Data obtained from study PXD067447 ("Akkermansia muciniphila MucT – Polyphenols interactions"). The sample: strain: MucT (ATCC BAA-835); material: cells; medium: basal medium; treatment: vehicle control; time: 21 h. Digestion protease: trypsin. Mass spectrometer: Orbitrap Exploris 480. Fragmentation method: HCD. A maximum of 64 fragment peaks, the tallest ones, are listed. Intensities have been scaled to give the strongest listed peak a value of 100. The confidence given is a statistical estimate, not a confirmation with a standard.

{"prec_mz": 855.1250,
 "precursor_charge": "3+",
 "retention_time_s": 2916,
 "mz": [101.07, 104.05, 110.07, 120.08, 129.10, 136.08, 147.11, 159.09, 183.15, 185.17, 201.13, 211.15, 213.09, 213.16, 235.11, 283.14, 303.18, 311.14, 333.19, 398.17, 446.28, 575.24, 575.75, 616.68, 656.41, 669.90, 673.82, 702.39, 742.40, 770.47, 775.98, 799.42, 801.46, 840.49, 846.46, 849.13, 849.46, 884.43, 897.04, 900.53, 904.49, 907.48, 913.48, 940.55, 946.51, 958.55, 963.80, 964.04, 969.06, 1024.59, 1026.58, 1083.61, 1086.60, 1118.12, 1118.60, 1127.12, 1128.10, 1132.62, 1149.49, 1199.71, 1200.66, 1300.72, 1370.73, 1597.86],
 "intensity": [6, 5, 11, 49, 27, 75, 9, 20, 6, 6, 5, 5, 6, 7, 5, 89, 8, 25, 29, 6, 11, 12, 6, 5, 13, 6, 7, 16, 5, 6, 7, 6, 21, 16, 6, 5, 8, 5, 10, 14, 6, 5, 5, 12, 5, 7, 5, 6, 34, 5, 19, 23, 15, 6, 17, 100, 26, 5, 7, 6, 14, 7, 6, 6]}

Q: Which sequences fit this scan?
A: YFSNDGSIEIVRAEVLNPLLWK
How sure: confident, 99%

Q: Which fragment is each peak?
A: 1127.12 [y(20)^2+], 283.14 [a(2)], 136.08 [immonium Y], 120.08 [immonium F], 969.06 [y(17)^2+], 333.19 [y(2)], 129.10 [y(1)-H2O], 311.14 [b(2)], 1083.61 [y(19)^2+], 159.09 [immonium W], 1026.58 [y(18)^2+], 1118.60 [y(20)-NH3^2+], 840.49 [y(14)^2+], 1200.66 [y(21)^2+], 656.41 [y(5)], 940.55 [y(16)^2+], 446.28 [y(3)], 897.04 [y(15)^2+], 147.11 [y(1)], 849.46 [precursor-NH3^3+], 775.98 [y(13)^2+], 213.16 [IV internal], 185.17 [IV-CO internal], 398.17 [b(3)], 1118.12 [y(20)-H2O^2+], 770.47 [y(6)], 183.15 [PL-CO internal], 669.90 [y(11)^2+], 211.15 [PL internal], 235.11 [FS internal], 201.13 [SI internal], 849.13 [precursor-H2O^3+]